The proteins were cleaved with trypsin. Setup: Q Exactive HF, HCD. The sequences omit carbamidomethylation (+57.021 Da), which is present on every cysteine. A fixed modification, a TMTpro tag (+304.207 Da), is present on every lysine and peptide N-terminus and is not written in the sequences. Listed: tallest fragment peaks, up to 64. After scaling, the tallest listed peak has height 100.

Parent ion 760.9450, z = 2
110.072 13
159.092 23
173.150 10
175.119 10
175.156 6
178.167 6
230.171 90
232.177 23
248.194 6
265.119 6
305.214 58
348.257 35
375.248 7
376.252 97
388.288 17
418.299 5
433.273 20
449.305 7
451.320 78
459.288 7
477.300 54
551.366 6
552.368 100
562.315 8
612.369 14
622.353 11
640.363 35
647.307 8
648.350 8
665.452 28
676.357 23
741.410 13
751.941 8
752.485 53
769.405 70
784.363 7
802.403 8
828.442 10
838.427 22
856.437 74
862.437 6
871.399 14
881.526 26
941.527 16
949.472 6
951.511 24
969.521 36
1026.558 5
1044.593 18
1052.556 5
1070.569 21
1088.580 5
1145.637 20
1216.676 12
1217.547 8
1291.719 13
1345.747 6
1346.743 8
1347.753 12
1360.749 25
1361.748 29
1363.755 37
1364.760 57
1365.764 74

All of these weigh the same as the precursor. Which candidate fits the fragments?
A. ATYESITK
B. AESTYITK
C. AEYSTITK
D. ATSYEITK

ATYESITK, candidate A.

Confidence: very high
Explained peaks:
internal TY	265.119
whole tag	305.214
a1	348.257
b1	376.252
a2	449.305
y1	451.320
b2-H2O	459.288
b2	477.300
y2	552.368
a3	612.369
b3-H2O	622.353
b3	640.363
y3	665.452
a4	741.410
precursor-H2O^2+	751.941
y4	752.485
b4	769.405
a5	828.442
b5-H2O	838.427
b5	856.437
y5	881.526
a6	941.527
b6-H2O	951.511
b6	969.521
y6	1044.593
b7-H2O	1052.556
b7	1070.569
y7	1145.637